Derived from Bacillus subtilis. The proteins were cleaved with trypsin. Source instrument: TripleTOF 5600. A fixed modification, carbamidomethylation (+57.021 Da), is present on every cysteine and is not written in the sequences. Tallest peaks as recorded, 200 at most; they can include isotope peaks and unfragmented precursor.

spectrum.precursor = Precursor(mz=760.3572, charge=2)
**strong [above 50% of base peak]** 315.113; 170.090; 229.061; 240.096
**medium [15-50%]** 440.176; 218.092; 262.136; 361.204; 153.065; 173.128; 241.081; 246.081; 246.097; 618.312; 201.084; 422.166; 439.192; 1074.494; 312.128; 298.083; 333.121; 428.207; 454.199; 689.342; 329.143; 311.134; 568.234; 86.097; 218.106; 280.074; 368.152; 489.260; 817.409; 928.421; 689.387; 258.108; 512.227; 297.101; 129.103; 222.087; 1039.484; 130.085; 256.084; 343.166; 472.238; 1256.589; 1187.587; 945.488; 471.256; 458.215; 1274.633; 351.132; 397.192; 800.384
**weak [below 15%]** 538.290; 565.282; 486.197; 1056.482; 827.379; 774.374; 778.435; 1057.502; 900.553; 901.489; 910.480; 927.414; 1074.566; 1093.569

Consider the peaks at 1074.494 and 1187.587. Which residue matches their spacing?
The two peaks differ by 113.093; this matches leucine or isoleucine (L/I), residue mass 113.084.

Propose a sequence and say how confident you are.
NMSIEQQAEQVDK
Match probability: 99%

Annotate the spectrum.
L/I immonium 86.097, y1-H2O 129.103, y1-NH3 130.085, a2 218.092, b2-NH3 229.061, y2 262.136, internal QAE-H2O 311.134, b3-H2O 315.113, internal QAE 329.143, b3 333.121, y3 361.204, y4-H2O 471.256, y4-NH3 472.238, y4 489.260, y5 618.312, y6 689.342, y7-NH3 800.384, y7 817.409, y8-NH3 928.421, y9-H2O 1056.482, y9 1074.494, y10 1187.587, y11-H2O 1256.589, y11 1274.633

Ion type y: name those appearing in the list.
y2, y3, y4, y5, y6, y7, y9, y10 and y11.